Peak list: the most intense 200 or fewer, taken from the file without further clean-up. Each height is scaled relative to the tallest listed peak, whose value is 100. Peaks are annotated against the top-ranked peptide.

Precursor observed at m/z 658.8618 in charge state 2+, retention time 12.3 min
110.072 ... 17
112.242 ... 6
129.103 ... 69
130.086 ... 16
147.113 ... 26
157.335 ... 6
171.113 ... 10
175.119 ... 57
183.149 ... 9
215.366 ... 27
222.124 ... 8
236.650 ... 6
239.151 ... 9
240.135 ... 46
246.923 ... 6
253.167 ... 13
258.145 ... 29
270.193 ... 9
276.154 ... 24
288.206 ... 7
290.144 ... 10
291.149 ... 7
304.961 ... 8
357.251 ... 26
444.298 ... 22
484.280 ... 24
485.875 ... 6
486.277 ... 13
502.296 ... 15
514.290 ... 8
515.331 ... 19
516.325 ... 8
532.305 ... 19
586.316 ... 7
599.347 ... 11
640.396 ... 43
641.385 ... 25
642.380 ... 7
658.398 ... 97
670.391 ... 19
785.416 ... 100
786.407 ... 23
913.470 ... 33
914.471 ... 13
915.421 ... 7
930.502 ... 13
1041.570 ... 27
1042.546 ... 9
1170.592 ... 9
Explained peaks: 147.113 = y_1 +K, 276.154 = y_2 +E, 532.305 = y_4 +QK, 270.193 = b_2 +LR, 599.347 = b_5 +SEL, 670.391 = b_6 +A, 785.416 = b_7 +D, 913.470 = b_8 +Q, 1041.570 = b_9 +K, 1170.592 = b_10 +E, 129.103 = y_1-H2O, 130.086 = y_1-NH3, 258.145 = y_2-H2O, 514.290 = y_4-H2O, 253.167 = b_2-NH3, 914.471 = b_8 iso1
Candidate peptides:
- LRSELADQKEK: firm
PTMs: none
Calculated monoisotopic mass: 1315.7096 Da
Error: -0.4 ppm
Bonds covered: 7 of 10
Source protein: Chaperone protein ClpB (clpB, P9WPD1)
Residues: 445-455
Taxon: Mycobacterium tuberculosis
Precursor neutral mass: 1315.709 Da
Order not fixed by the main ion series: L1-R2, S3-L5

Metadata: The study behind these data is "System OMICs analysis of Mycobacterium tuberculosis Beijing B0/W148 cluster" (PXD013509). Organism(s): Mycobacterium tuberculosis. Conditions of this sample: material: cells; medium: Middlebrook 7H9 with OADC; extract: whole-cell lysate, in-gel trypsin digest. The digesting enzyme was trypsin. Mass spectrometer: Q Exactive.